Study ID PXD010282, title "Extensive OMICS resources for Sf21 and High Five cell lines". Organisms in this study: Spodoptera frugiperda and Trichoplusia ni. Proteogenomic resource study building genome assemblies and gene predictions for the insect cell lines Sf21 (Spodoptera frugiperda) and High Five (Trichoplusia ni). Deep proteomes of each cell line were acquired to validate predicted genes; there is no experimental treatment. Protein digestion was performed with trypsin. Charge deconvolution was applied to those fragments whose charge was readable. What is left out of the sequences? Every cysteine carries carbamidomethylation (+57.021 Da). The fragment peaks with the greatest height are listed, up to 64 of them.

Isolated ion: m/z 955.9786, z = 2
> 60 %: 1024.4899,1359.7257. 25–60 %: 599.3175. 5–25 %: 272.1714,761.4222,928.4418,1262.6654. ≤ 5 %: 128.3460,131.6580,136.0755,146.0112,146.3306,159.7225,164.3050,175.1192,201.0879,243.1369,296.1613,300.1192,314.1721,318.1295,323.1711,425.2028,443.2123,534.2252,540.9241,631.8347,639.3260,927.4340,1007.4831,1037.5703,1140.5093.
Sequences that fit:
1. TESYAPPAGPIIDPTEPR	high
Mods: none; Formula: C85H131N21O29; Monoisotopic mass: 1909.9422 Da; Error: +0.3 ppm; Intensity explained: 58%; Protein: RING finger and SPRY domain-containing protein 1-like (LOC113493967, A0A7E5VI03); Residues: 12-29; Precursor neutral mass: 1909.943 Da; Residues whose order the peaks leave open: T1-S3, Y4-A5, P7-G9, P10-D13, P14-E16
Peak annotations:
mz,ion
136.0755,imm. Y
175.1192,y1
272.1714,y2
300.1192,b3-H2O
318.1295,b3
323.1711,int(PPAG)
425.2028,int(PTEP)
534.2252,b5-H2O
599.3175,y5
631.8347,y12(2+)
1037.5703,y9
1262.6654,y12
1359.7257,y13